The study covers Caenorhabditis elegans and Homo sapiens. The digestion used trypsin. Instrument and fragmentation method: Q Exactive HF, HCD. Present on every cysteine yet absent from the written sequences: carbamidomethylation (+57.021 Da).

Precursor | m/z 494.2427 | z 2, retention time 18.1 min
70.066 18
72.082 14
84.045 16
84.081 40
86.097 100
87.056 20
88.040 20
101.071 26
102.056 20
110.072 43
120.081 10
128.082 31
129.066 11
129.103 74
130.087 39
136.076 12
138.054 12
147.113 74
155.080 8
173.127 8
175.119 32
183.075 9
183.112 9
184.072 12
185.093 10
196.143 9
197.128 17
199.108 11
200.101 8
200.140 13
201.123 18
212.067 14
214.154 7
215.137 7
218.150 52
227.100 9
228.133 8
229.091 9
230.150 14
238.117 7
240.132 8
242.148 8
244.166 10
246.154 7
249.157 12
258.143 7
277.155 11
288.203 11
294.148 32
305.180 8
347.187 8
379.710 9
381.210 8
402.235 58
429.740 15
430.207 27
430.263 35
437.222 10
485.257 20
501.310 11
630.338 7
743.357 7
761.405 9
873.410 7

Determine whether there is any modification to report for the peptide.
No, nothing to report.

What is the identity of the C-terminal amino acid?
That is lysine (K).

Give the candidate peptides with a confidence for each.
NNEEVPSAK
Match confidence: confident, 99%

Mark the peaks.
y1-H2O: 129.103
y1: 147.113
y4: 402.235
y2: 218.150
imm. K-NH3: 84.081
y1-NH3: 130.087
imm. E: 102.056
a1: 87.056
y2-NH3: 201.123
imm. P: 70.066
imm. E-H2O: 84.045
b2-NH3: 212.067
imm. V: 72.082
y2-H2O: 200.140
y5: 501.310
y8^2+: 437.222
b2: 229.091
y3: 305.180
y5-H2O^2+: 242.148
y6: 630.338

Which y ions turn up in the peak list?
y1, y2, y3, y4, y5, y6 and y8.